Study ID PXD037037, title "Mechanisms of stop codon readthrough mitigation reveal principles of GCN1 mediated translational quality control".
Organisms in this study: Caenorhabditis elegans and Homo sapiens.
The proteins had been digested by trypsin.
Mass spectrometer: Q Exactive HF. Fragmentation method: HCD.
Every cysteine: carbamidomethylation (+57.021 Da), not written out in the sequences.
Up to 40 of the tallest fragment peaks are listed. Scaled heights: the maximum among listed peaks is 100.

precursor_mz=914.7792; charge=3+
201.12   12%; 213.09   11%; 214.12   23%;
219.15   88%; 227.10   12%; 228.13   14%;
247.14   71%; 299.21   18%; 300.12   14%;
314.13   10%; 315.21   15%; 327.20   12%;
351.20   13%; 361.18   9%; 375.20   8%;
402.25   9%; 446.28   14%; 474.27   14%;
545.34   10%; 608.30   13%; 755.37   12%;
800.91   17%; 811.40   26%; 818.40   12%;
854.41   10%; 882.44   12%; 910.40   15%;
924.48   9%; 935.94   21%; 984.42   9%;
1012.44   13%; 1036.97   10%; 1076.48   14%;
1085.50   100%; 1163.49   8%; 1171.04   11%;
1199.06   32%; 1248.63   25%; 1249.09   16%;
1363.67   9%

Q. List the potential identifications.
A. VFVGGLPSDYSEQDLRSHFEQFGK
Estimated confidence: near certain, 99%

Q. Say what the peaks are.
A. 1085.50 [y18++], 219.15 [a2+], 247.14 [b2+], 1199.06 [y21++], 1248.63 [y10+], 214.12 [internal VGG], 935.94 [y15++], 1076.48 [y18-H2O++], 228.13 [internal GGL], 300.12 [internal PSD], 608.30 [y5+], 351.20 [y3+], 755.37 [y6+], 327.20 [internal VGGL], 882.44 [b16++], 854.41 [y14++], 1036.97 [y17++], 1363.67 [y11+]

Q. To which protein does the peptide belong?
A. RRM domain-containing protein (sqd-1, Q4W5P0, Caenorhabditis elegans), residues 112 to 135.

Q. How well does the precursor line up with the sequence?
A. Compared with the calculated m/z (914.7768), the error amounts to +2.6 ppm.